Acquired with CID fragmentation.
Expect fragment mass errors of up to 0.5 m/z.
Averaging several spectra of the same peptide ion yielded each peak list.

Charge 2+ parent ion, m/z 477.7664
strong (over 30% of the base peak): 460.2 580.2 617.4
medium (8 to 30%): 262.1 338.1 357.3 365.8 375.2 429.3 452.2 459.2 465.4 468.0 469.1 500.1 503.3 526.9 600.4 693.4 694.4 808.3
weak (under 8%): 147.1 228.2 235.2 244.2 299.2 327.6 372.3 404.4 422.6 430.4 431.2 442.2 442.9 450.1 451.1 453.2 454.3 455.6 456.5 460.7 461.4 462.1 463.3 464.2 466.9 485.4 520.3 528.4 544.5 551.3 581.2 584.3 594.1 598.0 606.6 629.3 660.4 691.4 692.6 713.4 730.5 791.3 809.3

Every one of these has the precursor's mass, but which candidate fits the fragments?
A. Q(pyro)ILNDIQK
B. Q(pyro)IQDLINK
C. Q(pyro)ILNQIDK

Answer: C (Q(pyro)ILNQIDK).

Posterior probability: 99%
Peak annotations: 147.1 -> y1, 262.1 -> y2, 375.2 -> y3, 503.3 -> y4, 617.4 -> y5, 730.5 -> y6, 365.8 -> y6 2+, 338.1 -> b3, 452.2 -> b4, 580.2 -> b5, 693.4 -> b6, 808.3 -> b7, 713.4 -> y6-NH3, 791.3 -> b7-NH3, 453.2 -> b4 isotope, 581.2 -> b5 isotope, 694.4 -> b6 isotope, 809.3 -> b7 isotope